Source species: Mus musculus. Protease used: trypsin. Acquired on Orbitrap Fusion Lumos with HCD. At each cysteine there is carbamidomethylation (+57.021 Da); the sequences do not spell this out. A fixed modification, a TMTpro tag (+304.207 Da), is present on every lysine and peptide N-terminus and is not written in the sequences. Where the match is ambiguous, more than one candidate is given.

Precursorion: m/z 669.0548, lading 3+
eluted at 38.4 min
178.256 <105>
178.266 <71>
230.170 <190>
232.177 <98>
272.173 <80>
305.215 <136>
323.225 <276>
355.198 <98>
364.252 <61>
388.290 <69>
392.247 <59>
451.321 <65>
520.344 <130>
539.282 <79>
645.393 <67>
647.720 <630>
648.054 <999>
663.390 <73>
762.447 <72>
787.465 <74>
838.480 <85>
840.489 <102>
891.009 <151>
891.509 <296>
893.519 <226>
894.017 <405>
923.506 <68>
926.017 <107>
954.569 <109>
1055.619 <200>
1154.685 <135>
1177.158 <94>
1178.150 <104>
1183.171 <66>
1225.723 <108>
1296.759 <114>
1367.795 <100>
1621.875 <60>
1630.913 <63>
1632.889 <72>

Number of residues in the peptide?
Peptide length = 13 residues.

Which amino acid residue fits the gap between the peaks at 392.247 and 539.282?
Gap of 147.035 observed, consistent with residue mass 147.035 for methionine (M) with oxidation.

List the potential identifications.
SM(+15.99)VAAAVTYSKPR
Confidence in the match: high
Other possibilities: none in contention

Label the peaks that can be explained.
272.17 y2; 305.22 cleaved tag; 364.25 a1; 392.25 b1; 539.28 b2; 645.39 b4-CH4SO; 647.72 p-CH4SO+++; 648.05 p-CH4SO+++ isotope; 787.47 b6-CH4SO; 954.57 y5; 1055.62 y6; 1154.69 y7; 1225.72 y8; 1296.76 y9; 1367.80 y10

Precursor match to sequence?
Calculation gives m/z 669.0514, hence an error of +5.1 ppm.

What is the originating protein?
ATP synthase F(0) complex subunit g, mitochondrial (Atp5mg, Q9CPQ8), residues 14 to 26.